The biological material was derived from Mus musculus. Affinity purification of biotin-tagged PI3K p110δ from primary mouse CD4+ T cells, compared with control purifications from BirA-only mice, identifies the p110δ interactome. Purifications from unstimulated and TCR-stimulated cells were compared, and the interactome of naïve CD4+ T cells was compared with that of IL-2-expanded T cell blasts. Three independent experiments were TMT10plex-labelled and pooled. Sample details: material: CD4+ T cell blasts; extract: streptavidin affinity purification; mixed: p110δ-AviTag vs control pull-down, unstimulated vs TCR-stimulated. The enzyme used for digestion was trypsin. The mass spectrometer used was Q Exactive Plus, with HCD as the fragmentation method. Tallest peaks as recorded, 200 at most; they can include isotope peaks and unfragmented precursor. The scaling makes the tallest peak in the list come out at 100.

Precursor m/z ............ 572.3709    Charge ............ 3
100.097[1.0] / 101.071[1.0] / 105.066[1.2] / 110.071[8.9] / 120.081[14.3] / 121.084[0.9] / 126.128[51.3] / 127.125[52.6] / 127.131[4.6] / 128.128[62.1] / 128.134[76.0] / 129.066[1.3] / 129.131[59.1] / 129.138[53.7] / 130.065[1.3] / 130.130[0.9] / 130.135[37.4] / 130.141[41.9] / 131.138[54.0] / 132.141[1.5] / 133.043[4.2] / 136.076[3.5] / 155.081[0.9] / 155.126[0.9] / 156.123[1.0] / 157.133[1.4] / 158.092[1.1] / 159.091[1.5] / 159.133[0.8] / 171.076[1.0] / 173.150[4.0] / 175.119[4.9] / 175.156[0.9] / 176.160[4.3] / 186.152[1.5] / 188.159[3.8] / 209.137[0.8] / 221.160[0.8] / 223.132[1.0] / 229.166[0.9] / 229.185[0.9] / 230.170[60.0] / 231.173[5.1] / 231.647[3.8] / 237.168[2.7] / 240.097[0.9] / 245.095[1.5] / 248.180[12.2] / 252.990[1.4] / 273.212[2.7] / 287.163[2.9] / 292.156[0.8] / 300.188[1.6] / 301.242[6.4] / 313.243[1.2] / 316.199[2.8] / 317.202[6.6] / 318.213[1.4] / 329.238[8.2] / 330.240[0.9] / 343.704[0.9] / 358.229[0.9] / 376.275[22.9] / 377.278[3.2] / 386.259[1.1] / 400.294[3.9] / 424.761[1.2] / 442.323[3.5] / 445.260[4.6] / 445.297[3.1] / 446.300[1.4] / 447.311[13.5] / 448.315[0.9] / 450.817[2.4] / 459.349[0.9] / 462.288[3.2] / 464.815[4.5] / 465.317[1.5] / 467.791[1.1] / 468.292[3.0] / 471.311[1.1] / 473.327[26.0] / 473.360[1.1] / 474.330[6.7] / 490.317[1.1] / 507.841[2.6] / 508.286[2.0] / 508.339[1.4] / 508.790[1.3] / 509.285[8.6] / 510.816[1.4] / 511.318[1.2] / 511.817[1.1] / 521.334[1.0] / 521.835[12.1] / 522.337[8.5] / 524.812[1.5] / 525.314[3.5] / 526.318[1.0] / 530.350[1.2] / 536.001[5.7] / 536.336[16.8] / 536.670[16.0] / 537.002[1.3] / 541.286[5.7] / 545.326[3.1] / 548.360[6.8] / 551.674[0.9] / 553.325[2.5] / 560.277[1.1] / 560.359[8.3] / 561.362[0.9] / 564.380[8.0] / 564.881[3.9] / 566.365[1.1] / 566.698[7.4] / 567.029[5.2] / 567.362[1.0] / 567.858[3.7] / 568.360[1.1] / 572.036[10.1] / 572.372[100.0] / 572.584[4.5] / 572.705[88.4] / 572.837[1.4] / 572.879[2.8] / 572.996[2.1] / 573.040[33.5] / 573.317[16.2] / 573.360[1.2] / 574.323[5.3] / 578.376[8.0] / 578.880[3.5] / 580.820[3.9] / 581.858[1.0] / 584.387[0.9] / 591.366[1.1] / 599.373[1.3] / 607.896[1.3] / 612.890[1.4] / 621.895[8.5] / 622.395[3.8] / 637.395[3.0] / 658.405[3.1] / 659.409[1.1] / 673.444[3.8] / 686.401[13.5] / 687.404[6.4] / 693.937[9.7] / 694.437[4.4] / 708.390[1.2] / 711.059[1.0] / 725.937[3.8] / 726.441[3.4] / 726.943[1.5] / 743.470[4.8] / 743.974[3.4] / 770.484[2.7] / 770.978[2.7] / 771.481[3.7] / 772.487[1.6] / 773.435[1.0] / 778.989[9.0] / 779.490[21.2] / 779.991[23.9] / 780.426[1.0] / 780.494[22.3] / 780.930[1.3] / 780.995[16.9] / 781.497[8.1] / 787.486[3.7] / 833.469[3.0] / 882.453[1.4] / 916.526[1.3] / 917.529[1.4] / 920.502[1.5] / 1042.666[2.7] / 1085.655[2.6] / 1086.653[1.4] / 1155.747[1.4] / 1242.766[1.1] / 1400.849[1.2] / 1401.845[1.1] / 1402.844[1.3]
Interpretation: [TMT6plex]-VIK[TMT6plex]ENLSPK[TMT6plex]
Probability: 99%
Alternatives: none close
Calculated monoisotopic mass: 1714.0961 Da | Mass error: -3.1 ppm | Cleavages seen: 8 of 8 | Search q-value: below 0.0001 | Neutral mass: 1714.091 Da | Stretches of unproven order: none
Annotated peaks:
mz,ion
376.28,y1
473.33,y2
237.17,y2++
560.36,y3
673.44,y4
787.49,y5
916.53,y6
637.40,y7++
693.94,y8++
329.24,b1
442.32,b2
400.29,b3++
464.82,b4++
1042.67,b5
521.84,b5++
1155.75,b6
578.38,b6++
621.90,b7++
612.89,b7-H2O++
301.24,a1
566.37,precursor-H2O+++
566.70,precursor-NH3+++
572.37,precursor+++
230.17,cleaved tag
126.13,tag reporter
127.13,tag reporter
127.13,tag reporter
128.13,tag reporter
128.13,tag reporter
129.13,tag reporter
129.14,tag reporter
130.13,tag reporter
130.14,tag reporter
130.14,tag reporter
131.14,tag reporter
132.14,tag reporter M+1
231.17,cleaved tag M+1
330.24,b1 M+1
377.28,y1 M+1
465.32,b4++ M+1
474.33,y2 M+1
522.34,b5++ M+1
561.36,y3 M+1
567.03,precursor-NH3+++ M+1
567.36,precursor-NH3+++ M+2
572.71,precursor+++ M+1
578.88,b6++ M+1
622.40,b7++ M+1
694.44,y8++ M+1
917.53,y6 M+1